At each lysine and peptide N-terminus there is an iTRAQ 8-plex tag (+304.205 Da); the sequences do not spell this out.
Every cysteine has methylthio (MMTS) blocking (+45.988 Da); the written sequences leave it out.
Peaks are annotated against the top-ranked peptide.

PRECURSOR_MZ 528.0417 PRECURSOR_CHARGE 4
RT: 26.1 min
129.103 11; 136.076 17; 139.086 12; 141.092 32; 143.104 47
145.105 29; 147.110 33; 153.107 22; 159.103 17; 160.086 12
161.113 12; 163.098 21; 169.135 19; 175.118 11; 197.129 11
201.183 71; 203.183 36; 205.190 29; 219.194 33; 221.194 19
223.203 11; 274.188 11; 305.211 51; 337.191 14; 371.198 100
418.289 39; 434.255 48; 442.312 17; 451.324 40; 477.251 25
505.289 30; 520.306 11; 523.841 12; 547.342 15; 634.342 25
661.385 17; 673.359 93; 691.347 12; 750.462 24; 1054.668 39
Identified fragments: [(175.118, "y1"), (305.211, "intact tag"), (337.191, "y6++"), (418.289, "b1"), (477.251, "y4"), (547.342, "b2"), (661.385, "b3"), (673.359, "y6")]
Call: LENNDNKPVTNSR
Estimated probability: 0.99
Not ruled out: nothing close
PTMs: only the fixed ones | Calculated mass: 2108.1436 Da | Precursor mass error: -2.8 ppm | Explained intensity: 23% | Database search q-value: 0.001 | Precursor neutral mass: 2108.138 Da | Residues whose order the peaks leave open: N4-K7, P8-V9, T10-S12

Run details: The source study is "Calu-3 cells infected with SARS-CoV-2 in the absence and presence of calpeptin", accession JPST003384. Species of origin: Homo sapiens. Sample details: strain: Calu-3; material: cells. Proteins were cut into peptides with trypsin. Measured on TripleTOF 5600.